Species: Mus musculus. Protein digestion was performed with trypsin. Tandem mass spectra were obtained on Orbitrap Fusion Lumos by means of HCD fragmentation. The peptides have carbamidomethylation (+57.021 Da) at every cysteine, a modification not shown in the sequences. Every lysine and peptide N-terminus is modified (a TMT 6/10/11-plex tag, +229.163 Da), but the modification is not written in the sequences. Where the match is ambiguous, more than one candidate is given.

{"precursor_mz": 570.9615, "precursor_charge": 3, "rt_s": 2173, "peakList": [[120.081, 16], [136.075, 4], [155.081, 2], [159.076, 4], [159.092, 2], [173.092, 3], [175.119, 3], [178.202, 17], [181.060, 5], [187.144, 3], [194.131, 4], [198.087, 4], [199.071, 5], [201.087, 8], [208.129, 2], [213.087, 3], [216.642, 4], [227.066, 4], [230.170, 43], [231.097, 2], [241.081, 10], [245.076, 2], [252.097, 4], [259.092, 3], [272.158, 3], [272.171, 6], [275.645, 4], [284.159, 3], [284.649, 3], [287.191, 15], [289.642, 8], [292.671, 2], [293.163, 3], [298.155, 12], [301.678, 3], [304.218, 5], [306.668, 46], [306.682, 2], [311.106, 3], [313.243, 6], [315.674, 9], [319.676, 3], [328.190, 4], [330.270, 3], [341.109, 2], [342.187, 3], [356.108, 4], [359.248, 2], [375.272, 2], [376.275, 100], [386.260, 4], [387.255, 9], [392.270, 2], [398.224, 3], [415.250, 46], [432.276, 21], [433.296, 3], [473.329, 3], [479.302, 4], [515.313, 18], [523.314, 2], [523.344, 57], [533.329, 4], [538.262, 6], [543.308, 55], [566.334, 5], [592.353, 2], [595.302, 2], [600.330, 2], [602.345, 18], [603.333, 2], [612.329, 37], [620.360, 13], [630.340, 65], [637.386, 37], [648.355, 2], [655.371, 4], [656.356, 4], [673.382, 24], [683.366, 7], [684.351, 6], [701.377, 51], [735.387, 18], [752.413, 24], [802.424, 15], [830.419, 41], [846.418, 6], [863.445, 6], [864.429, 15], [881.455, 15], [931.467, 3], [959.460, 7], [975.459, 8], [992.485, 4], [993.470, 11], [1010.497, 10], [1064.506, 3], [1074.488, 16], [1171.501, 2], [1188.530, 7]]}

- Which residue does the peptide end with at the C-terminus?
  K (lysine).

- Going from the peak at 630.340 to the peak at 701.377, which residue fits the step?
  The peaks are 71.037 apart, matching alanine (A) with residue mass 71.037.

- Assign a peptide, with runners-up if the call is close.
  1. GQQSAEEDNFK (confidence 0.99)

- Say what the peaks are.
  y(1)+ 376.28 | b(4)+ 630.34 | y(2)+ 523.34 | b(3)+ 543.31 | b(5)+ 701.38 | b(2)+ 415.25 | tag ion 230.17 | b(6)+ 830.42 | b(4)-H2O+ 612.33 | y(3)+ 637.39 | y(4)+ 752.41 | a(5)+ 673.38 | a(4)+ 602.35 | y(4)-NH3+ 735.39 | a(3)+ 515.31 | imm. F 120.08 | b(8)+ 1074.49 | y(5)+ 881.46 | y(5)-NH3+ 864.43 | b(1)+ 287.19 | a(6)+ 802.42 | y(3)-NH3+ 620.36 | y(6)-NH3+ 993.47 | y(6)+ 1010.50 | EE-H2O internal 241.08 | a(2)+ 387.26 | AE internal 201.09 | b(5)-H2O+ 683.37 | b(7)+ 959.46 | b(9)+ 1188.53 | y(5)-H2O+ 863.45 | b(5)-NH3+ 684.35 | ED-H2O internal 227.07 | y(6)-H2O+ 992.49 | SA internal 159.08 | EE internal 259.09 | AE-CO internal 173.09 | a(7)+ 931.47 | y(7)-NH3+ 1064.51 | b(2)-NH3+ 398.22 | y(1)-NH3+ 359.25 | b(9)-NH3+ 1171.50 | ED internal 245.08 | EE-CO internal 231.10